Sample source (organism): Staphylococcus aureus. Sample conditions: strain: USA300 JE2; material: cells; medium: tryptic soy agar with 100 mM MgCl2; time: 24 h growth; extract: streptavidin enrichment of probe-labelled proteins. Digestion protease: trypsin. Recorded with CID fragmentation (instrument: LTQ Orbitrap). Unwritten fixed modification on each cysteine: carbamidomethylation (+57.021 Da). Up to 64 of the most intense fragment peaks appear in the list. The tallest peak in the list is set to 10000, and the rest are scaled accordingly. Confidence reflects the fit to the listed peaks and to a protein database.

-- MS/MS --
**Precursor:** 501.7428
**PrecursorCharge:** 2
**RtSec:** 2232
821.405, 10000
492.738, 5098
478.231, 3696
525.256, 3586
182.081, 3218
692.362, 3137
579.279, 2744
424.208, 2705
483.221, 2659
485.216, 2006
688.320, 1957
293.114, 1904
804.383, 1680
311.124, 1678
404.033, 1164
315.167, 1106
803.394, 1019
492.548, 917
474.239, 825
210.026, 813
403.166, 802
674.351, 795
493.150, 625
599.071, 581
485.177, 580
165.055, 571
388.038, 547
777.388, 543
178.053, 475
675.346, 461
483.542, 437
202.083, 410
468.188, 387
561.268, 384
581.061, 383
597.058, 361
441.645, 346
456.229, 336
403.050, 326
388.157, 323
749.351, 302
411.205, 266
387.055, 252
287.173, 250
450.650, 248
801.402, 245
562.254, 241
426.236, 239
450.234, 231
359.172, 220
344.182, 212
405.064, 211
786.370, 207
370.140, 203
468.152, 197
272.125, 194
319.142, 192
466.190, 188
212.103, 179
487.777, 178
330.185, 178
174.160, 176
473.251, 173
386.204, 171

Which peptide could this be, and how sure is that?
  SNIYTLEY, 0.99

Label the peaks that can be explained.
y1 182.081
b2 202.083
a3 287.173
y2-H2O 293.114
y2 311.124
b3 315.167
int TLE 344.182
y3 424.208
a4 450.234
b4 478.231
p-H2O++ 492.738
y4 525.256
b5-H2O 561.268
b5-NH3 562.254
b5 579.279
b6-H2O 674.351
y5 688.320
b6 692.362
y6 801.402
b7-H2O 803.394
b7-NH3 804.383
b7 821.405

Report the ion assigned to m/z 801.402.
The signal at m/z 801.402 is annotated y6: the last 6 residues (IYTLEY), charge 1+.

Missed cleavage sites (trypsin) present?
It has none.